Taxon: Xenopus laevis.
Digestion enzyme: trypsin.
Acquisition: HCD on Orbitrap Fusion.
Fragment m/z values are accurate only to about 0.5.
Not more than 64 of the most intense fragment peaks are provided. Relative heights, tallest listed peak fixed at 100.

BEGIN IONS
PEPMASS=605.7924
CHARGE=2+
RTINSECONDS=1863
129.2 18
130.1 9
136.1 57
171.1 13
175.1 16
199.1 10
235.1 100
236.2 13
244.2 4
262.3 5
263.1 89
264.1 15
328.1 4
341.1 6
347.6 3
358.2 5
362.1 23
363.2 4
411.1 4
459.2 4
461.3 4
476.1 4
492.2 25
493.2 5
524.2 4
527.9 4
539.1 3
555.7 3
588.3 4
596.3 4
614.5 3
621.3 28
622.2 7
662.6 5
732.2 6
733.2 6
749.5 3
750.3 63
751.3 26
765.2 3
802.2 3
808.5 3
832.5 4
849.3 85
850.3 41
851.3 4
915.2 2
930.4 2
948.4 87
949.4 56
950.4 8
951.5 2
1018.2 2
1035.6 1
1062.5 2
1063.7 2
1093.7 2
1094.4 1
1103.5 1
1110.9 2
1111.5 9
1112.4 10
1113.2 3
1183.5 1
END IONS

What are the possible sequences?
{"VYVVEEGMER": 0.99}

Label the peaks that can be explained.
175.1 is y1+; 492.2 is y4+; 621.3 is y5+; 750.3 is y6+; 849.3 is y7+; 948.4 is y8+; 1111.5 is y9+; 263.1 is b2+; 362.1 is b3+; 461.3 is b4+; 732.2 is y6-H2O+; 733.2 is y6-NH3+; 930.4 is y8-H2O+; 1094.4 is y9-NH3+; 235.1 is a2+; 136.1 is immonium Y; 363.2 is b3+ isotope; 493.2 is y4+ isotope; 622.2 is y5+ isotope; 751.3 is y6+ isotope; 850.3 is y7+ isotope; 949.4 is y8+ isotope

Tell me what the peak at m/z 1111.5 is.
m/z 1111.5 represents y9+, namely the last 9 residues (YVVEEGMER), charge 1+.

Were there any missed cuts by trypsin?
No, none.

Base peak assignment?
mz=235.1; ion=a2+; description=the first 2 residues (VY), charge 1+, minus CO